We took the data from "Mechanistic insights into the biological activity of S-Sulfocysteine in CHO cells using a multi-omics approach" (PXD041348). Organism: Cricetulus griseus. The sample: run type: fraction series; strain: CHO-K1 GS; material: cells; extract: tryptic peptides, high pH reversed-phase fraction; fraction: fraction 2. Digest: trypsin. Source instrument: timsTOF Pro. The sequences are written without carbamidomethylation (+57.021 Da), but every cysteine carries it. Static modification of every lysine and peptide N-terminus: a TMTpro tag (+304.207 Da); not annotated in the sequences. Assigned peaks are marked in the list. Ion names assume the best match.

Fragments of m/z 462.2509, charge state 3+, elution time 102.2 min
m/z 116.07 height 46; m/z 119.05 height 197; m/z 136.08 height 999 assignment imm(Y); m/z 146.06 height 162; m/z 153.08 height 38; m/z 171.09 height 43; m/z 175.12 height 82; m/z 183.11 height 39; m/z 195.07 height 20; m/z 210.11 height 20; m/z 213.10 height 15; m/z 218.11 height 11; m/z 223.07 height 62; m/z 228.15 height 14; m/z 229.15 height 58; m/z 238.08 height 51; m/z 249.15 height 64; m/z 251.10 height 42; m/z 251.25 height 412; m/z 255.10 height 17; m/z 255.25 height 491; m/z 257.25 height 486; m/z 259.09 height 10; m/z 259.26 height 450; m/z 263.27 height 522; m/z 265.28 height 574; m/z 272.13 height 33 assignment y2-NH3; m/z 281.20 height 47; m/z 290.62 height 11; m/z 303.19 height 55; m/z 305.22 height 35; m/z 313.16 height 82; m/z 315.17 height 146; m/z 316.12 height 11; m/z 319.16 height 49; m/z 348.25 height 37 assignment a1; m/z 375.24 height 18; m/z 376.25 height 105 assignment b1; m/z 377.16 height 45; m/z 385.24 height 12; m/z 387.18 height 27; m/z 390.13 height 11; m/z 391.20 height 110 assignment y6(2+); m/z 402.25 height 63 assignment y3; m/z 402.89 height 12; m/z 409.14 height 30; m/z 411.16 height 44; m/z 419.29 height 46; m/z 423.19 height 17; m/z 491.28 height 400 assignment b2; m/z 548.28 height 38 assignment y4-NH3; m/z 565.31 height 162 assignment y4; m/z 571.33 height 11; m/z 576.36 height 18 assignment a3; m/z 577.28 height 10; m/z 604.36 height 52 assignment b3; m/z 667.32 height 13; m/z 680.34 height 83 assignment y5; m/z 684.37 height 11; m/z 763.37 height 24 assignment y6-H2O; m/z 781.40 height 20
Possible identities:
#1 ADLTDYLNR, probability 0.99
Modifications: only the fixed ones
Calculated monoisotopic mass: 1383.7319 Da
Precursor mass error: -0.7 ppm
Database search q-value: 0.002